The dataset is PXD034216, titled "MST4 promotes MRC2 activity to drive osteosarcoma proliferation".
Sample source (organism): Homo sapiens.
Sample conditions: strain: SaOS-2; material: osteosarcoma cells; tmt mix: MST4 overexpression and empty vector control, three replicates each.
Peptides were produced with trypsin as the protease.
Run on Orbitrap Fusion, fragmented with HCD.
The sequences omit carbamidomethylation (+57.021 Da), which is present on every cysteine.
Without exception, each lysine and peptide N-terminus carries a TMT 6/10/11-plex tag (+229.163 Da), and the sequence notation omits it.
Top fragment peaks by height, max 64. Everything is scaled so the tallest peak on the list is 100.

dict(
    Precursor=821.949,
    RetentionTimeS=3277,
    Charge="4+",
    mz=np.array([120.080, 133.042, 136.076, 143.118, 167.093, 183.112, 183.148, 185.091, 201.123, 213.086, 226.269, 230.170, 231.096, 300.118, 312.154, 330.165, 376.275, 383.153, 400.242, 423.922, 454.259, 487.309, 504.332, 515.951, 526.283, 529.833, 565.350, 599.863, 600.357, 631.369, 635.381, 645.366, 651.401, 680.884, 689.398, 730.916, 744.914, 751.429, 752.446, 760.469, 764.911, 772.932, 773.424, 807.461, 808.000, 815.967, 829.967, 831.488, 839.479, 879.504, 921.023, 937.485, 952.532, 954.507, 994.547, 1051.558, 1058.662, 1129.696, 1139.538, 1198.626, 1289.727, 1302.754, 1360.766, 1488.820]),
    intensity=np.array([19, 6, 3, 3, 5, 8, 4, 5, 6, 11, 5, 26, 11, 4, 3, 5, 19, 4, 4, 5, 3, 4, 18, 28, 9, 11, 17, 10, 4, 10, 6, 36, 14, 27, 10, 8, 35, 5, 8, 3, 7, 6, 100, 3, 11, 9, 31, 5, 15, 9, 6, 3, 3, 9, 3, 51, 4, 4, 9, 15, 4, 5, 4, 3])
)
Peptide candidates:
1. KLTAGEACAQGLVTEVFPDSTFQK [very strong, 99%]
Explained intensity: 77% | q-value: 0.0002 | Source protein: Enoyl-CoA delta isomerase 2 (ECI2, O75521) | Protein positions: 305-328 | Order not fixed by the main ion series: K1-E6, T14-E15
Peak labels:
ion	m/z
b11^2+	773.424
y7	1051.558
b8^2+	645.366
b10^2+	744.914
b12^2+	829.967
b9^2+	680.884
cleaved tag	230.170
immonium F	120.080
y1	376.275
y2	504.332
b7^2+	565.350
y8	1198.626
y5	839.479
y3	651.401
internal PD	213.086
internal TE	231.096
b6^2+	529.833
y6	954.507
b13^2+	879.504
y7^2+	526.283
y4	752.446
internal VT-18	183.112
b11-17^2+	764.911
b14-18^2+	921.023
internal VT	201.123
immonium C(cam)	133.042
internal PD-28	185.091
internal VTE	330.165
b7	1129.696
b9	1360.766
internal PDS	300.118
b6	1058.662
y2-17	487.309
b8	1289.727
y6-17	937.485
b15^2+	994.547
internal VTE-18	312.154
b10	1488.820